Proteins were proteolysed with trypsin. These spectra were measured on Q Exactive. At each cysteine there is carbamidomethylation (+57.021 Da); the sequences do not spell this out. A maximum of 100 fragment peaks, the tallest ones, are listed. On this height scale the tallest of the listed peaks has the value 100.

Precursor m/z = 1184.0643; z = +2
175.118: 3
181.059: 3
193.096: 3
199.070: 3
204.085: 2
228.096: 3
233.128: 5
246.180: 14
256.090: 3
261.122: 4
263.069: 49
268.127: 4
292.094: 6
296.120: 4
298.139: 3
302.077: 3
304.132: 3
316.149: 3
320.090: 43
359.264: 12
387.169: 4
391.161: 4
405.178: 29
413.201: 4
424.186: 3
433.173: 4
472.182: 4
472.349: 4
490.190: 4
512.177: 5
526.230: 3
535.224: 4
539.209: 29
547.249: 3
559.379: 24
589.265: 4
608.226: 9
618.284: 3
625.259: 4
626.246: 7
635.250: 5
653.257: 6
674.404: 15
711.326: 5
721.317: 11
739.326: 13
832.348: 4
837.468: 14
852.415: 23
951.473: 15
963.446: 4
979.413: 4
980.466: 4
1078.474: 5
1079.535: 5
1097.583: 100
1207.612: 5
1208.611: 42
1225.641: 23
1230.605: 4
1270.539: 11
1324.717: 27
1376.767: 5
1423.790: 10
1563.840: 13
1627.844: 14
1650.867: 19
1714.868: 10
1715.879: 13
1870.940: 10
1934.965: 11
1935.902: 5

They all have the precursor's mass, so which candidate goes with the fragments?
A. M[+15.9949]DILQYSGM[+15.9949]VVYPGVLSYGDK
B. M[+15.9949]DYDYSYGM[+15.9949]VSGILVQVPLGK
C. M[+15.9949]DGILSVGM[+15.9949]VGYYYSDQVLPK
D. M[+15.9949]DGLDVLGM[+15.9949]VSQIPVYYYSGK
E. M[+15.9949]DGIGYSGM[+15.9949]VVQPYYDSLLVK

M[+15.9949]DGIGYSGM[+15.9949]VVQPYYDSLLVK (E). Matching b and y ions: 1 for A, 1 for B, 4 for C, 4 for D and 19 for E.

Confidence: 99%
Explained peaks:
m/z 199.070: b2-CH4SO+
m/z 233.128: int PY-CO
m/z 246.180: y2+
m/z 256.090: b3-CH4SO+
m/z 261.122: int PY
m/z 263.069: b2+
m/z 292.094: a3+
m/z 298.139: int DSL-H2O
m/z 302.077: b3-H2O+
m/z 304.132: int GM[+15.9949]V
m/z 316.149: int DSL
m/z 320.090: b3+
m/z 359.264: y3+
m/z 391.161: int SGM[+15.9949]V
m/z 405.178: a4+
m/z 424.186: int PYY
m/z 433.173: b4+
m/z 472.182: b5-H2O+
m/z 472.349: y4+
m/z 490.190: b5+
m/z 539.209: int PYYD
m/z 559.379: y5+
m/z 625.259: a6+
m/z 626.246: int PYYDS
m/z 635.250: b6-H2O+
m/z 653.257: b6+
m/z 674.404: y6+
m/z 739.326: int PYYDSL
m/z 837.468: y7+
m/z 979.413: b10-CH4SO+
m/z 1097.583: y9+
m/z 1208.611: y10-NH3+
m/z 1225.641: y10+
m/z 1270.539: b12+
m/z 1324.717: y11+
m/z 1423.790: y12+
m/z 1563.840: y14-CH4SO+
m/z 1627.844: y14+
m/z 1650.867: y15-CH4SO+
m/z 1714.868: y15+
m/z 1715.879: y15+ M+1
m/z 1870.940: y17-CH4SO+
m/z 1934.965: y17+